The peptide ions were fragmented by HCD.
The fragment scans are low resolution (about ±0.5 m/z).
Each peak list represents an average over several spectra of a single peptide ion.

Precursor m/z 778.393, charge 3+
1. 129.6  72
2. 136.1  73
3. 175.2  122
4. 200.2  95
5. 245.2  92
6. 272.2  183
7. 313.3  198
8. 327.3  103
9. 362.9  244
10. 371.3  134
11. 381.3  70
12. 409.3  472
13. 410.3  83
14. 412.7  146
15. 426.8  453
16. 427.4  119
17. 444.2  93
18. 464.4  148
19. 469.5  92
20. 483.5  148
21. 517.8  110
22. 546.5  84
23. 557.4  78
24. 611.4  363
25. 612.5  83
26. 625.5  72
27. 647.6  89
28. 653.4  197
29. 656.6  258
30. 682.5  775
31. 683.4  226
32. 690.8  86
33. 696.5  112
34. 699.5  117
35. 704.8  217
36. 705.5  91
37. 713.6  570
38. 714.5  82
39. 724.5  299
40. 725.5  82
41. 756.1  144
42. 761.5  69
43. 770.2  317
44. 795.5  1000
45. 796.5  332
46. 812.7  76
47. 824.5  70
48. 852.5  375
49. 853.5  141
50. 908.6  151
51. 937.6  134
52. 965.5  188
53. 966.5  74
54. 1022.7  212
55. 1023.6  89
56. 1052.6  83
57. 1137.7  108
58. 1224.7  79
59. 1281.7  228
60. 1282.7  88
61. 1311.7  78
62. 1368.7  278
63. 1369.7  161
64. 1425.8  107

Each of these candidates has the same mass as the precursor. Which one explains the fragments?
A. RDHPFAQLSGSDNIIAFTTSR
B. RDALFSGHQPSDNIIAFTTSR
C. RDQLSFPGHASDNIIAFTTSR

Candidate A. Matching the b and y ions to the spectrum gives 28 for A, 20 for B and 19 for C.

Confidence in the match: high, 99%
Annotated peaks: {"175.2": "y1", "245.2": "y2-NH3", "272.2": "b2", "327.3": "b5^2", "362.9": "b6^2", "381.3": "a3", "409.3": "b3", "410.3": "b3+i", "426.8": "b7^2", "464.4": "y4", "483.5": "b8^2", "546.5": "b10-H2O^2", "611.4": "y5", "612.5": "y5+i", "625.5": "a5", "647.6": "b12-H2O^2", "653.4": "b5", "656.6": "b12^2", "682.5": "y6", "683.4": "y6+i", "713.6": "b13^2", "724.5": "b6", "725.5": "b6+i", "770.2": "b14^2", "795.5": "y7", "796.5": "y7+i", "824.5": "a7", "852.5": "b7", "853.5": "b7+i", "908.6": "y8", "937.6": "a8", "965.5": "b8", "966.5": "b8+i", "1022.7": "y9", "1023.6": "y9+i", "1052.6": "b9", "1137.7": "y10", "1224.7": "y11", "1281.7": "y12", "1282.7": "y12+i", "1311.7": "b12", "1368.7": "y13", "1369.7": "y13+i", "1425.8": "b13"}